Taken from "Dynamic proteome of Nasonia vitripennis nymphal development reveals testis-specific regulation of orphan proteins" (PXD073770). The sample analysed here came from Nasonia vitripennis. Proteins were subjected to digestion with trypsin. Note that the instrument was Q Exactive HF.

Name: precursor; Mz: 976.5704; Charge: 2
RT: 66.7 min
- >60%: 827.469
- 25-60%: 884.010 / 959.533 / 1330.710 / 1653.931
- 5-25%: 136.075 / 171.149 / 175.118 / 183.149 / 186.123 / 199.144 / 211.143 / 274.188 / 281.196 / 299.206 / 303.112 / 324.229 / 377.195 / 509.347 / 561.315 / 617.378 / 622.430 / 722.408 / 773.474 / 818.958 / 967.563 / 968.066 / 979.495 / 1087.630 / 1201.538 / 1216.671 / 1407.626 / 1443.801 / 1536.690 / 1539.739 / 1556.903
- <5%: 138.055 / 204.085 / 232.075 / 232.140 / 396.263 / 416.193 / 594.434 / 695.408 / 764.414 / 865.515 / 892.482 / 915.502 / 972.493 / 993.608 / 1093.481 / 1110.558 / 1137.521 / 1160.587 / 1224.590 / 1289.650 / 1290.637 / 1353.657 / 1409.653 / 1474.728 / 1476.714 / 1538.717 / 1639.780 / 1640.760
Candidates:
1. GKLPIINEKGELVALMAR: 0.99
Mods: none | Elemental formula: C87H154N24O24S | Intensity explained: 71% | Cleavages seen: 12 of 17 | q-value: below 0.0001 | Protein's organism: Nasonia vitripennis | Order not fixed by the main ion series: G1-K2, G10-E11, L12-V13, A14-L15, M16-A17
Peak identities: 827.469: y15++ | 1330.710: y12 | 959.533: y9 | 1653.931: y15 | 884.010: y16++ | 1443.801: y13 | 1087.630: y10 | 186.123: b2 | 175.118: y1 | 299.206: b3 | 968.066: p-NH3++ | 211.143: internal-LP | 622.430: b6 | 509.347: b5 | 281.196: b3-H2O | 1216.671: y11 | 722.408: y13++ | 561.315: y5 | 183.149: internal-LP-CO | 324.229: internal-LPI | 818.958: y15-NH3++ | 1556.903: y14 | 377.195: y3 | 773.474: y7 | 967.563: p-H2O++ | 865.515: b8 | 993.608: b9 | 695.408: internal-PIINEK | 396.263: b4 | 594.434: a6
Another precursor seems to contribute: VVLTGGAENMSQM(+15.99)PFVVR [z=2] - 199.144: b2 | 274.188: y2 | 617.378: y5 | 764.414: y6 | 979.495: y8 | 1224.590: y10 | 1538.717: y14